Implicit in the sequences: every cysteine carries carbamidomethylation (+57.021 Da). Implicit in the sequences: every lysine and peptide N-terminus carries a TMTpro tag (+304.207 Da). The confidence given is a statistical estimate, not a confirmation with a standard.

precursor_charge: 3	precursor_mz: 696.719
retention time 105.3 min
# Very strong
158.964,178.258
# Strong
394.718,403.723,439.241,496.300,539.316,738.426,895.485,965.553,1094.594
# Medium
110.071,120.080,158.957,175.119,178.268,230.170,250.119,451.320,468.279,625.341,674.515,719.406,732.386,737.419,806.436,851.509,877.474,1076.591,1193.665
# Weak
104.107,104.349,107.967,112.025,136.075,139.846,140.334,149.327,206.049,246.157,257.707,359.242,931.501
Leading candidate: YAPTSAVENILEHLAR [0.99]
Modified residues: only the fixed ones
Calculated mass: 2087.1336 Da
Matched intensity: 46%
Backbone bonds with an ion: 13 of 15
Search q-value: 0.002
Organism: Mus musculus
Specificity: one end was not made by the enzyme
Annotation:
- 110.071: Imm-H
- 136.075: Imm-Y
- 175.119: y1
- 246.157: y2
- 359.242: y3
- 468.279: b1
- 496.300: y4
- 539.316: b2
- 625.341: y5
- 719.406: b4-H2O
- 737.419: b4
- 738.426: y6
- 806.436: b5-H2O
- 851.509: y7
- 877.474: b6-H2O
- 895.485: b6
- 965.553: y8
- 1076.591: y9-H2O
- 1094.594: y9
- 1193.665: y10

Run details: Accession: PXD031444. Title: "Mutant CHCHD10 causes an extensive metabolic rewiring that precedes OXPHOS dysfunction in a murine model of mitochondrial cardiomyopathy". Taxon: Mus musculus. Recorded for this sample: material: heart. The protease here was trypsin. MS/MS on Orbitrap Fusion Lumos, fragmentation by HCD.